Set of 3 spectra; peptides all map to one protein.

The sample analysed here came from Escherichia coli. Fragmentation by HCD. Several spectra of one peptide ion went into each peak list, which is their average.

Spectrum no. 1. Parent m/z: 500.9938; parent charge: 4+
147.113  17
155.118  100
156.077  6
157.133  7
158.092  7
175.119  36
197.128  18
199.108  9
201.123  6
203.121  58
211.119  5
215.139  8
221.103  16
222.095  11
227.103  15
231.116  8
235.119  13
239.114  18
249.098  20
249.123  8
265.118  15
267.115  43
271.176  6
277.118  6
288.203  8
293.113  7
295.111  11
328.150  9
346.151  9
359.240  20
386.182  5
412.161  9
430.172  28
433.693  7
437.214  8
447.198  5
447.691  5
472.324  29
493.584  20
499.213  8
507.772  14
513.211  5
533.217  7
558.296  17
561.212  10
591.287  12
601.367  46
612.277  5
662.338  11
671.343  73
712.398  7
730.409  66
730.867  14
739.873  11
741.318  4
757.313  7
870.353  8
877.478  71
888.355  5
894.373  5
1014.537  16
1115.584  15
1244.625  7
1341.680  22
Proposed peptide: VMYEHPETHFEELALR, very strong
What each peak is:
147.113  17 (?)
155.118  100 (?)
156.077  6 (?)
157.133  7 (?)
158.092  7 (y(1)-NH3)
175.119  36 (y(1))
197.128  18 (?)
199.108  9 (internal PE-CO)
201.123  6 (?)
203.121  58 (a(2))
211.119  5 (internal TH-CO)
215.139  8 (?)
221.103  16 (internal TH-H2O)
222.095  11 (?)
227.103  15 (internal PE)
231.116  8 (b(2))
235.119  13 (internal HP)
239.114  18 (internal TH)
249.098  20 (?)
249.123  8 (internal FE-CO)
265.118  15 (internal YE-CO)
267.115  43 (internal MY-CO)
271.176  6 (y(2)-NH3)
277.118  6 (internal FE)
288.203  8 (y(2))
293.113  7 (internal YE)
295.111  11 (internal MY)
328.150  9 (internal PET)
346.151  9 (?)
359.240  20 (y(3))
386.182  5 (internal THF)
412.161  9 (internal YEH-H2O)
430.172  28 (internal YEH)
433.693  7 (?)
437.214  8 (?)
447.198  5 (?)
447.691  5 (?)
472.324  29 (y(4))
493.584  20 (y(12) 3+)
499.213  8 (?)
507.772  14 (y(8) 2+)
513.211  5 (?)
533.217  7 (?)
558.296  17 (y(9) 2+)
561.212  10 (internal MYEH)
591.287  12 (?)
601.367  46 (y(5))
612.277  5 (internal PETHF)
662.338  11 (y(11)-H2O 2+)
671.343  73 (y(11) 2+)
712.398  7 (y(6)-H2O)
730.409  66 (y(6))
730.867  14 (y(12)-H2O 2+)
739.873  11 (y(12) 2+)
741.318  4 (internal PETHFE)
757.313  7 (?)
870.353  8 (?)
877.478  71 (y(7))
888.355  5 (?)
894.373  5 (?)
1014.537  16 (y(8))
1115.584  15 (y(9))
1244.625  7 (y(10))
1341.680  22 (y(11))

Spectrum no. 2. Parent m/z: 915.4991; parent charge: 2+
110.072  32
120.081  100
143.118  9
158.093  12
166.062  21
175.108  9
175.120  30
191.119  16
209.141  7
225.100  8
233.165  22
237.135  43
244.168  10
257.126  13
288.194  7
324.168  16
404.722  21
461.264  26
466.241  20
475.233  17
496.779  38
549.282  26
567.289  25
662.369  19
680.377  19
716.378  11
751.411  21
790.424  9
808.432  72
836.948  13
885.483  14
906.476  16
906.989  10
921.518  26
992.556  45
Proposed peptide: VHSAATIAGIAFANAFLGV, very strong
What each peak is:
110.072  32 (imm(H))
120.081  100 (imm(F))
143.118  9 (?)
158.093  12 (?)
166.062  21 (?)
175.108  9 (y(2))
175.120  30 (?)
191.119  16 (?)
209.141  7 (a(2))
225.100  8 (internal HS)
233.165  22 (?)
237.135  43 (b(2))
244.168  10 (?)
257.126  13 (internal ANA)
288.194  7 (y(3))
324.168  16 (b(3))
404.722  21 (b(9) 2+)
461.264  26 (b(10) 2+)
466.241  20 (b(5))
475.233  17 (?)
496.779  38 (b(11) 2+)
549.282  26 (b(6)-H2O)
567.289  25 (b(6))
662.369  19 (b(7)-H2O)
680.377  19 (b(7))
716.378  11 (?)
751.411  21 (b(8))
790.424  9 (b(9)-H2O)
808.432  72 (b(9))
836.948  13 (?)
885.483  14 (?)
906.476  16 (?)
906.989  10 (precursor-NH3 2+)
921.518  26 (b(10))
992.556  45 (b(11))

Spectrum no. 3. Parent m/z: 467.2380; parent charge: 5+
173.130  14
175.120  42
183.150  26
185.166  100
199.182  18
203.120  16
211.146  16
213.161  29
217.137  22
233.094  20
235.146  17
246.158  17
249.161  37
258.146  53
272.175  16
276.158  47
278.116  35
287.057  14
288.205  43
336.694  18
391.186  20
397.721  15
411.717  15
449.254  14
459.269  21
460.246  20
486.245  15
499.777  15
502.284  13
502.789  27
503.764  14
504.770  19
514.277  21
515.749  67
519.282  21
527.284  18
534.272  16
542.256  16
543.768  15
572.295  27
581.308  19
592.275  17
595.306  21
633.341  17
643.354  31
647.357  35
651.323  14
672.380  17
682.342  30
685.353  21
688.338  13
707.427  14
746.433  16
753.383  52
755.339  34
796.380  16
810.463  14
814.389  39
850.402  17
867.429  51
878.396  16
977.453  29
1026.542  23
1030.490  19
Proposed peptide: VIKNHFASEYIYNAYKDEK, very strong
What each peak is:
173.130  14 (?)
175.120  42 (?)
183.150  26 (?)
185.166  100 (a(2))
199.182  18 (?)
203.120  16 (?)
211.146  16 (?)
213.161  29 (b(2))
217.137  22 (?)
233.094  20 (?)
235.146  17 (?)
246.158  17 (?)
249.161  37 (?)
258.146  53 (y(2)-H2O)
272.175  16 (?)
276.158  47 (y(2))
278.116  35 (internal YN)
287.057  14 (?)
288.205  43 (?)
336.694  18 (?)
391.186  20 (y(3))
397.721  15 (?)
411.717  15 (?)
449.254  14 (b(8) 2+)
459.269  21 (?)
460.246  20 (?)
486.245  15 (?)
499.777  15 (?)
502.284  13 (?)
502.789  27 (?)
503.764  14 (?)
504.770  19 (b(9)-H2O 2+)
514.277  21 (?)
515.749  67 (y(8) 2+)
519.282  21 (y(4))
527.284  18 (internal KNHF)
534.272  16 (?)
542.256  16 (?)
543.768  15 (?)
572.295  27 (y(9) 2+)
581.308  19 (?)
592.275  17 (?)
595.306  21 (b(10) 2+)
633.341  17 (?)
643.354  31 (?)
647.357  35 (?)
651.323  14 (?)
672.380  17 (?)
682.342  30 (y(5))
685.353  21 (?)
688.338  13 (?)
707.427  14 (?)
746.433  16 (?)
753.383  52 (y(6))
755.339  34 (?)
796.380  16 (?)
810.463  14 (b(7))
814.389  39 (?)
850.402  17 (y(7)-NH3)
867.429  51 (y(7))
878.396  16 (?)
977.453  29 (?)
1026.542  23 (b(9))
1030.490  19 (y(8))

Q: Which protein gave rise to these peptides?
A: Bifunctional aldehyde-alcohol dehydrogenase AdhE (adhE, P0A9Q7).

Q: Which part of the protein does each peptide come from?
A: VIKNHFASEYIYNAYKDEK (66-84), VMYEHPETHFEELALR (557-572), VHSAATIAGIAFANAFLGV (703-721).

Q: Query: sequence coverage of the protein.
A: The coverage comes to 54 of 891 residues, or 6%.